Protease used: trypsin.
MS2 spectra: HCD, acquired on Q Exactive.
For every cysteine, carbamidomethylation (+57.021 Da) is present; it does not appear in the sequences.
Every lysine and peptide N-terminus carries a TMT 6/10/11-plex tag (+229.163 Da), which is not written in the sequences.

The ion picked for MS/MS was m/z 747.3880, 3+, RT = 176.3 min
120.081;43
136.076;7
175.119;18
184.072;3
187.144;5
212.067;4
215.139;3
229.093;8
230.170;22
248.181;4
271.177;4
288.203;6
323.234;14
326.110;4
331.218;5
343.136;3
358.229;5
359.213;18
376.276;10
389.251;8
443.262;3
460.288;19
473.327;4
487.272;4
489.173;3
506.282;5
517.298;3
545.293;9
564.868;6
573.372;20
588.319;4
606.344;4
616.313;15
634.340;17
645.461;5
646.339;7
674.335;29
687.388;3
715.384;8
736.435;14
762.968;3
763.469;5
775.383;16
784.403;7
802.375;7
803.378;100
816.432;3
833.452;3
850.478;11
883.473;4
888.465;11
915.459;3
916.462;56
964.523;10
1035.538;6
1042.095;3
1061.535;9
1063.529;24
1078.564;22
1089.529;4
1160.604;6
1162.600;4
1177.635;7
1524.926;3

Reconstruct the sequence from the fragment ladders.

Neutral mass 2239.142 Da (precursor m/z 747.3880, 3+).

y ions in order from the C-terminus, measured from water plus a proton (19.018):
y1 175.119: +156.101 = R
y2 288.203: +113.084 = L/I
y3 389.251: +101.048 = T
y4 460.288: +71.037 = A
y5 573.372: +113.084 = L/I
y6 736.435: +163.063 = Y
y7 850.478: +114.043 = N
y8 964.523: +114.045 = N
y9 1078.564: +114.041 = N
y10 1177.635: +99.071 = V
Delta (MH+ - last y): 1062.51 = a gap of unknown composition

b ions, from the N-terminus, starting at a proton (1.007):
b1 359.213: +358.206 = E with the terminal +229.16
b2 545.293: +186.080 = W
b3 674.335: +129.042 = E
b4 803.378: +129.043 = E
b5 916.462: +113.084 = L/I
b6 1063.529: +147.067 = F
b7 1162.600: +99.071 = V

The peptide that matches is EWEELFVNNNYLATIR, with a calculated mass of 2239.148 Da. The steps do not tell L from I, so the letters chosen there are not shown by the ladders.

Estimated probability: 99%
Identified fragments: 120.081 -> F immonium, 136.076 -> Y immonium, 175.119 -> y1, 187.144 -> int TI-CO, 215.139 -> int TI, 229.093 -> int NN, 230.170 -> tag ion, 271.177 -> y2-NH3, 288.203 -> y2, 331.218 -> a1, 343.136 -> int NNN, 359.213 -> b1, 389.251 -> y3, 443.262 -> y4-NH3, 460.288 -> y4, 517.298 -> a2, 545.293 -> b2, 573.372 -> y5, 646.339 -> a3, 674.335 -> b3, 736.435 -> y6, 775.383 -> a4, 803.378 -> b4, 833.452 -> y7-NH3, 850.478 -> y7, 888.465 -> a5, 916.462 -> b5, 964.523 -> y8, 1035.538 -> a6, 1061.535 -> y9-NH3, 1063.529 -> b6, 1078.564 -> y9, 1160.604 -> y10-NH3, 1162.600 -> b7, 1177.635 -> y10